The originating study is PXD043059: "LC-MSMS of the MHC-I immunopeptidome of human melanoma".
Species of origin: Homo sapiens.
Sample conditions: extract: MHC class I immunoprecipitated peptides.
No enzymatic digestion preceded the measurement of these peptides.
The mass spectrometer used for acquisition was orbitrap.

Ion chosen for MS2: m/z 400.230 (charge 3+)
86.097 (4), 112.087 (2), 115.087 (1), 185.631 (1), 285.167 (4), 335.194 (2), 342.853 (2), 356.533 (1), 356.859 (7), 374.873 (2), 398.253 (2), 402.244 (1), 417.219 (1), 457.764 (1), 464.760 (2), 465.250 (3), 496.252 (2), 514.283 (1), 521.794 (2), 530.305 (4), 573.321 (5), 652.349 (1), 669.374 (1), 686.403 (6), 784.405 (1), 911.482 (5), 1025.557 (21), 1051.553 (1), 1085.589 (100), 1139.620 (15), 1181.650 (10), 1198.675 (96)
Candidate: RQIDRQNRL
ID confidence: firm
PTMs: none; Intensity explained: 50%; Bonds covered: 7 of 8; Source protein: Fibronectin type III domain-containing protein 3B (FNDC3B, Q53EP0); Precursor neutral mass: 1197.668 Da
Peak labels: 86.10 -> imm(L/I); 112.09 -> imm(R-NH3); 285.17 -> b2; 335.19 -> b5^2; 398.25 -> b3; 402.24 -> y3; 457.76 -> y7^2; 496.25 -> b4-NH3; 521.79 -> y8^2; 530.31 -> y4; 652.35 -> b5-NH3; 669.37 -> b5; 686.40 -> y5; 784.41 -> y6-NH3; 911.48 -> b7; 1025.56 -> y8-NH3; 1198.68 -> prec